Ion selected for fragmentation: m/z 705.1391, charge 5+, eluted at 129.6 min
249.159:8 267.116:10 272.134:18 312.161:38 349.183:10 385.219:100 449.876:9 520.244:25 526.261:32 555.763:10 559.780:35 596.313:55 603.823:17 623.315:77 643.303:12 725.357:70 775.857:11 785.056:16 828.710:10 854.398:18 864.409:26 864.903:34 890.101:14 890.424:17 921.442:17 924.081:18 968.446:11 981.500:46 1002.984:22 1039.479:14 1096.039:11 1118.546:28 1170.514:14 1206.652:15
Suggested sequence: RDIPNEENAMYGKYLYDMTVHGTSLPSTYR (confidence 90%)
Calculated monoisotopic mass: 3520.6391 Da; Precursor mass error: +5.7 ppm; Intensity explained: 75%; Bonds covered: 13 of 29
Peak labels: b(3) = 385.219, y(5) = 623.315, b(6) = 725.357, b(5) = 596.313, y(9) = 981.500, y(5)++ = 312.161, y(10)++ = 559.780, y(15)++ isotope = 864.903, y(4) = 526.261, y(10) = 1118.546, y(15)++ = 864.409, b(9)++ = 520.244, b(2) = 272.134, b(7) = 854.398, b(9) = 1039.479, y(23)+++ = 890.101, b(10) = 1170.514, b(8) = 968.446

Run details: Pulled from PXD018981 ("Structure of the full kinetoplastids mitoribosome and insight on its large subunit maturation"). The study's record names Leishmania tarentolae and Trypanosoma cruzi cruzi. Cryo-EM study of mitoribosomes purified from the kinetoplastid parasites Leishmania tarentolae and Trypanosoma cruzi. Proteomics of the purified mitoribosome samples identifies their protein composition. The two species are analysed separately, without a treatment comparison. Proteins precipitated in cold ammonium acetate/methanol, digested with trypsin, analysed by nanoLC-MS/MS on a Q Exactive Plus with EASY-nanoLC 1000, label-free. The peptides result from digestion with trypsin.